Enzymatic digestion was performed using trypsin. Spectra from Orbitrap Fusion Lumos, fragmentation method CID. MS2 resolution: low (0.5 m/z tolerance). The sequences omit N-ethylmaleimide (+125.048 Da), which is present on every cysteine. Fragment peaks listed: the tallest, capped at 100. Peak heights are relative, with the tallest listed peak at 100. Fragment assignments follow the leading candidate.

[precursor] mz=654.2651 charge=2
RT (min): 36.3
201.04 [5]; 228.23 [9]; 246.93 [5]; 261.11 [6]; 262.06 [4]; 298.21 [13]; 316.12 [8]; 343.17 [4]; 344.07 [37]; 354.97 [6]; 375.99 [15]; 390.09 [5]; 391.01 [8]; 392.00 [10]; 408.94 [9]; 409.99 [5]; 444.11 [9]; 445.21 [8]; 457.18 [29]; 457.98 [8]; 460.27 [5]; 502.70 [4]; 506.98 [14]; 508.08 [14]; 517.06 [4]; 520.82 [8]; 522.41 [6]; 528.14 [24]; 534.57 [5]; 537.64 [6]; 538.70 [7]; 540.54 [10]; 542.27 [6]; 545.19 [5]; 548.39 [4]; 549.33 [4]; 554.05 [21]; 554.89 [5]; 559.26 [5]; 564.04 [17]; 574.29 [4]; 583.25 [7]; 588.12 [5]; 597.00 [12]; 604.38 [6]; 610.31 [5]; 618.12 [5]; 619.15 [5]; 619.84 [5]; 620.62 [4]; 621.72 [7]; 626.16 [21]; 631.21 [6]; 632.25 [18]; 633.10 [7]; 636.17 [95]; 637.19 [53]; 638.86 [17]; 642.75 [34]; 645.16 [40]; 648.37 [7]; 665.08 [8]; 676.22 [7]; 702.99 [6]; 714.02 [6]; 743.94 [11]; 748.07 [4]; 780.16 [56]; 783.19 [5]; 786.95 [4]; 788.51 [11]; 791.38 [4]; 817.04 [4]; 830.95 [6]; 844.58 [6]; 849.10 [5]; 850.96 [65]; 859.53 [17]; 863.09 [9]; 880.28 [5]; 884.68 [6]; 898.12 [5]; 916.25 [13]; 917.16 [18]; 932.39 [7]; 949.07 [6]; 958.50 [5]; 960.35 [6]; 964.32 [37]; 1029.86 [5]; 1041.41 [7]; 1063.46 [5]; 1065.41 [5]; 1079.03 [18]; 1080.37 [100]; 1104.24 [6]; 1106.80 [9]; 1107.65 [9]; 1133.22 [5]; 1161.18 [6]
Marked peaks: {"y_2": 261.11, "y_3": 375.99, "y_4": 506.98, "y_5": 564.04, "y_6": 665.08, "y_7": 780.16, "y_8": 850.96, "y_9": 964.32, "b_2": 344.07, "b_3": 457.18, "b_4": 528.14, "b_6": 743.94, "b_10": 1161.18, "b_7-H2O": 783.19, "p-H2O++": 645.16, "b_3 M+1": 457.98}
Top hit: DCLADTGMDNK (firm)
Mods: only the fixed ones; Molecular formula: C51H82N14O22S2; Theoretical neutral mass: 1306.5170 Da; Mass error: -1.0 ppm; Share of listed intensity explained: 30%; Precursor neutral mass: 1306.516 Da; Residues whose order the peaks leave open: D1-C2